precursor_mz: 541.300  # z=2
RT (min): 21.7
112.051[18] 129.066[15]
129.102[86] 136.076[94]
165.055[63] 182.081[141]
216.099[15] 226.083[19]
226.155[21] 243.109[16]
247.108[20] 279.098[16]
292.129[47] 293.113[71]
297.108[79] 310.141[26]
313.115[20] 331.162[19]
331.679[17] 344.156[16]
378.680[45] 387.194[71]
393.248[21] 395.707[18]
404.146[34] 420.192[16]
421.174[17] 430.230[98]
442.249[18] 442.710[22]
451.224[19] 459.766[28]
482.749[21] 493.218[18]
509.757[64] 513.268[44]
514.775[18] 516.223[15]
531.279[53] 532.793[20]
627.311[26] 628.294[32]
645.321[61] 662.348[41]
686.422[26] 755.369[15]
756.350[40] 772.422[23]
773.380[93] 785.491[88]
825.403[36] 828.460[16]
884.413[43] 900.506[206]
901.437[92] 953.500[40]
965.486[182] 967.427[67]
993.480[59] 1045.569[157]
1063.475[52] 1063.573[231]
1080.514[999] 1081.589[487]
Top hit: KKSKDVVDY - almost certain
PTMs: none; Chemical formula: C48H80N12O16; Calculated mass: 1080.5815 Da; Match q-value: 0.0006; Protein match: V-type proton ATPase subunit B, brain isoform (ATP6V1B2, P21281); Residues: 214-222; Protein's organism: Homo sapiens; Neutral mass: 1080.585 Da; Residues the ladder does not order: S3-V6
Fragment assignments: 136.08 [imm(Y)]; 182.08 [y1]; 279.10 [y2-H2O]; 297.11 [y2]; 393.25 [b7 2+]; 442.25 [b8-NH3 2+]; 532.79 [precursor-NH3 2+]; 686.42 [b6]; 785.49 [b7]; 825.40 [y7]; 953.50 [y8]; 1081.59 [precursor]

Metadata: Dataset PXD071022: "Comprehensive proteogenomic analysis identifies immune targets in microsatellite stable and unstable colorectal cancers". The specimen is from Homo sapiens. HLA class I immunopeptidomics of primary colorectal tumours was combined with matched RNA-seq. The aim was to find tumour-associated and aberrantly expressed tumour-specific antigens, and to test whether microsatellite-stable tumours are antigen poor compared with microsatellite-unstable ones. Each tumour gave one immunoprecipitation, injected twice. Recorded for this sample: material: primary tumor tissue (colon); clinical group: colorectal adenocarcinoma; extract: HLA class I peptides (W6/32 immunoprecipitation). Which protease was used? None; the peptides were measured undigested. The spectra were recorded on Orbitrap Ascend.